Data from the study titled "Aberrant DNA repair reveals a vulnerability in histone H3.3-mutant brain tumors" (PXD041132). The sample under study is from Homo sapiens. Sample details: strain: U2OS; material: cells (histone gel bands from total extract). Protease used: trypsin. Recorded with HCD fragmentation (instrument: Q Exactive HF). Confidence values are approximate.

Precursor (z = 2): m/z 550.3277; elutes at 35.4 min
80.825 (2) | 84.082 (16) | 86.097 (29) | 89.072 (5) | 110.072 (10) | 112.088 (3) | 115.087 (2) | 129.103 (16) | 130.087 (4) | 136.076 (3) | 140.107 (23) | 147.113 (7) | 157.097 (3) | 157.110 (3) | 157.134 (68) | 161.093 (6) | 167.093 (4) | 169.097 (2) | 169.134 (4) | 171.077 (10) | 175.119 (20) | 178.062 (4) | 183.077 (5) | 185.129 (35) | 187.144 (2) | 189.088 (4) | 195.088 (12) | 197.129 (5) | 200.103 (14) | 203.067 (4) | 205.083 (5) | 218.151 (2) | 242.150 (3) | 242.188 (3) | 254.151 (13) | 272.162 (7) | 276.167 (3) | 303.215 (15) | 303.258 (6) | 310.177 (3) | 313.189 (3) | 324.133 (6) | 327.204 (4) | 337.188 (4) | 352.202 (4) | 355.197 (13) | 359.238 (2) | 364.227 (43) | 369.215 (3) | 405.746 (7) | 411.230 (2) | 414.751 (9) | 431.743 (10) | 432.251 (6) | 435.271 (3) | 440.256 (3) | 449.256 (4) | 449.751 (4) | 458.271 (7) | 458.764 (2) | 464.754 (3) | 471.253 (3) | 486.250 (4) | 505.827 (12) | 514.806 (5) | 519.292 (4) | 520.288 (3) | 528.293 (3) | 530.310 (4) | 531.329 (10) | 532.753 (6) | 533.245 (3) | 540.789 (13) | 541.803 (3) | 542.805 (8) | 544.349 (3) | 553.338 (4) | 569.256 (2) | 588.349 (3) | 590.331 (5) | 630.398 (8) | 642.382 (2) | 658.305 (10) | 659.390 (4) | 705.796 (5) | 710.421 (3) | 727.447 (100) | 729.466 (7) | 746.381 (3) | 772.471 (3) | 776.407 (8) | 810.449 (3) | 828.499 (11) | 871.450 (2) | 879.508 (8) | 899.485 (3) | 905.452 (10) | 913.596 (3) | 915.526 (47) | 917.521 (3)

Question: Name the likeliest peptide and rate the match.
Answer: ALSTPVVEKR
Confidence in the match: almost certain, 99%
Alternative assignments: none in contention

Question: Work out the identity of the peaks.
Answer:
175.119  y1
303.215  y2
432.251  y3
531.329  y4
630.398  y5
727.447  y6
364.227  y6++
828.499  y7
414.751  y7++
915.526  y8
458.271  y8++
514.806  y9++
185.129  b2
272.162  b3
157.110  y1-H2O
710.421  y6-NH3
405.746  y7-H2O++
449.256  y8-H2O++
449.751  y8-NH3++
254.151  b3-H2O
355.197  b4-H2O
157.134  a2
161.093  int(ST-CO)
169.134  int(PV-CO)
171.077  int(ST-H2O)
189.088  int(ST)
197.129  int(PV)
553.338  int(PVVEK)
84.082  K-NH3 immonium
86.097  L/I immonium
112.088  R-NH3 immonium

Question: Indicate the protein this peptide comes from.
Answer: Transcription initiation factor IIE subunit beta (GTF2E2, P29084), residues 16 to 25.